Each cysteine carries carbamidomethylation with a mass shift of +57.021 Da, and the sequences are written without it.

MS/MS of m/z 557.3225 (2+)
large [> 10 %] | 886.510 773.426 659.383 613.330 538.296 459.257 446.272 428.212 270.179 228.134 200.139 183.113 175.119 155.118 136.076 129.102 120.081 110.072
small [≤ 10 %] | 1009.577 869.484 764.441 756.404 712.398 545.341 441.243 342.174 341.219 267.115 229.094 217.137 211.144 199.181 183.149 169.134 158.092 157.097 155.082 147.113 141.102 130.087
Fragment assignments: y_1+ +R 175.119, y_4+ +GTL 446.272, y_5+ +V 545.341, y_6+ +N 659.383, y_7+ +N 773.426, y_8+ +I 886.510, b_2+ +NI 228.134, b_3+ +I 341.219, y_1-NH3+ 158.092, y_7-NH3+ 756.404, y_8-NH3+ 869.484, a_2+ 200.139, internal VG-CO 129.102, internal VG 157.097, internal NN 229.094, internal INN 342.174, internal INNV 441.243
Proposed peptide: NIINNVGTLR [99%]
Modified residues: none; Theoretical neutral mass: 1112.6302 Da; Mass error: +0.2 ppm; Share of listed intensity explained: 60%; Backbone bonds with an ion: 6 of 9

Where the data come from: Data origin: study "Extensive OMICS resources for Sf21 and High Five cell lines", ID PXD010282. The study covers Spodoptera frugiperda and Trichoplusia ni. The sample: strain: Sf21; material: cells; extract: tryptic peptides, high pH reversed-phase prefractionated; method: MaxQuant Andromeda peak list, HCD FTMS. The proteins had been digested by trypsin. Note that fragments of known charge are reported as if singly charged.